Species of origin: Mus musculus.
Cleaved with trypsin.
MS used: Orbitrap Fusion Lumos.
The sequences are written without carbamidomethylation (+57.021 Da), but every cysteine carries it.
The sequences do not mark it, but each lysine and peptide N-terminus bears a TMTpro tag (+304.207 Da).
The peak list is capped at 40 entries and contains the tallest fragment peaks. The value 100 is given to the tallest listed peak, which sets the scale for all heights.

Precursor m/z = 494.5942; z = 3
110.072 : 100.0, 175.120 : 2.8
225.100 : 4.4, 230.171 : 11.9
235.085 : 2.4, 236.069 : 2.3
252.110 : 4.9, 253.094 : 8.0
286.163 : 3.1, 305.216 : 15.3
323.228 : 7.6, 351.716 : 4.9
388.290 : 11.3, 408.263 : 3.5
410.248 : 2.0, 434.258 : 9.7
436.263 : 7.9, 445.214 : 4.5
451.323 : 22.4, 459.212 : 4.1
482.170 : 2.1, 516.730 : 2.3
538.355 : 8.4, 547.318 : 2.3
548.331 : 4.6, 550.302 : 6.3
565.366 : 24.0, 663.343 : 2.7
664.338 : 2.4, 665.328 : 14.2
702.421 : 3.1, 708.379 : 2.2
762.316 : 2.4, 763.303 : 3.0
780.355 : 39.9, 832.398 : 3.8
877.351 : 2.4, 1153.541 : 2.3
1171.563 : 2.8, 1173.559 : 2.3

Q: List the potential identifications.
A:
- MNDDHNK [99%]

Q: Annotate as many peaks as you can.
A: 110.072 is immonium H, 225.100 is internal DH-CO, 252.110 is internal HN, 253.094 is internal DH, 305.216 is intact tag, 351.716 is y3++, 408.263 is a1, 451.323 is y1, 459.212 is b5++, 550.302 is b2, 565.366 is y2, 665.328 is b3, 702.421 is y3, 780.355 is b4